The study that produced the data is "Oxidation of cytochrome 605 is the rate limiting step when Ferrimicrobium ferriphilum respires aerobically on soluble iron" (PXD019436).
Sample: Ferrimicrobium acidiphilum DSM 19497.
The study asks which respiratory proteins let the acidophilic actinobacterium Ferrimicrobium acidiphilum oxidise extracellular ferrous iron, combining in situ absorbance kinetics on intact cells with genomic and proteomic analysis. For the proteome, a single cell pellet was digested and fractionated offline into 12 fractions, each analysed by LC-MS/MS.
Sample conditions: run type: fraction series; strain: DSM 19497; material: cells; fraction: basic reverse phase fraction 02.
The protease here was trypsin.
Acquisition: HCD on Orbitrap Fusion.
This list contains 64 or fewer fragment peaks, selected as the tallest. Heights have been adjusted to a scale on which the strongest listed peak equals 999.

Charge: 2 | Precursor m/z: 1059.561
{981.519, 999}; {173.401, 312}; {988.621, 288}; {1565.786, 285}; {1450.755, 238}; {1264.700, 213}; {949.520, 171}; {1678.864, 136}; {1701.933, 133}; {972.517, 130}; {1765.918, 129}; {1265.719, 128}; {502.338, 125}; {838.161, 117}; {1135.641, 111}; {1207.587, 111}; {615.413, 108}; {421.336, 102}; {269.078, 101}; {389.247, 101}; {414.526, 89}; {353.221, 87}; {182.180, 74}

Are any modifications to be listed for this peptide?
Yes, the peptide is modified: oxidation on M11.

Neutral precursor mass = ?
2117.107 Da, where the mass equals 2 times (m/z − 1.00728).

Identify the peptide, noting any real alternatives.
1) GVPVSLDGEEM(ox)PLYLLITR - 99%

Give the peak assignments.
y17^2 981.519
y8 988.621
y13 1565.786
y12 1450.755
y10 1264.700
y17-CH4SO^2 949.520
y14 1678.864
y17-H2O^2 972.517
y15 1765.918
y4 502.338
y9 1135.641
y5 615.413
y3 389.247
b4 353.221

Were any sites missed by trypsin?
No.

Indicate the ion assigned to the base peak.
The peak at m/z 981.519 comes from y17^2, that is, the last 17 residues (PVSLDGEEMPLYLLITR), charge 2+.

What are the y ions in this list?
y3, y4, y5, y8, y9, y10, y12, y13, y14, y15 and y17.

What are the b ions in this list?
b4.